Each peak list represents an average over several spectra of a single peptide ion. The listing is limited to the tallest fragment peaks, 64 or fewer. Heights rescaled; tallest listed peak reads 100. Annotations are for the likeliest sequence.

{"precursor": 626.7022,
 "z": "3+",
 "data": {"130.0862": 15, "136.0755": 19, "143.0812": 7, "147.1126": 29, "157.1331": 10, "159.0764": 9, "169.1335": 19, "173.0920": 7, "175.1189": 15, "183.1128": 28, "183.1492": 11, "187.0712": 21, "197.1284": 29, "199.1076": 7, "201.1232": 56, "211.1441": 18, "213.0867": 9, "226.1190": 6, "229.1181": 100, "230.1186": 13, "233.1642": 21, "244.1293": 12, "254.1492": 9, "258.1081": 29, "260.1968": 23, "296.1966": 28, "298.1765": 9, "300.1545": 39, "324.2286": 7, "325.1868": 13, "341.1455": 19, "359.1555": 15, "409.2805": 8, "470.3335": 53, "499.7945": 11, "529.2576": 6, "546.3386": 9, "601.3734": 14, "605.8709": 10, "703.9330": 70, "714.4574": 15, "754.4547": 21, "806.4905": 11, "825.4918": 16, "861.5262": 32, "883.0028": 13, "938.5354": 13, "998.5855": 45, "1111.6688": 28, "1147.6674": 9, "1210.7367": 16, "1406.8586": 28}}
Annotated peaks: {"147.1126": "y1", "260.1968": "y2", "470.3335": "y4", "601.3734": "y5", "714.4574": "y6", "861.5262": "y7", "998.5855": "y8", "499.7945": "y8^2+", "1111.6688": "y9", "1210.7367": "y10", "605.8709": "y10^2+", "1406.8586": "y12", "703.9330": "y12^2+", "754.4547": "y13^2+", "825.4918": "y15^2+", "883.0028": "y16^2+", "229.1181": "b2", "300.1545": "b3", "130.0862": "y1-NH3", "201.1232": "a2", "143.0812": "internal-AA", "159.0764": "internal-DA-CO", "169.1335": "internal-PV-CO", "173.0920": "internal-AT", "183.1492": "internal-PL-CO", "187.0712": "internal-DA", "197.1284": "internal-PV", "199.1076": "internal-TP", "211.1441": "internal-PL", "226.1190": "internal-AAT-H2O", "244.1293": "internal-AAT", "258.1081": "internal-DAA", "296.1966": "internal-PVV", "298.1765": "internal-TPV", "324.2286": "internal-PLI", "359.1555": "internal-DAAT", "409.2805": "internal-PVVL", "529.2576": "internal-HFLM", "546.3386": "internal-PVVLH", "230.1186": "b2 M+1"}
Ranked matches:
1) IDAATPVVLHFLMPLIK (almost certain, 99%)
Matched intensity: 84%; Species: Escherichia coli

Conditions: The specimen is from Escherichia coli. MS2 fragmentation method: HCD.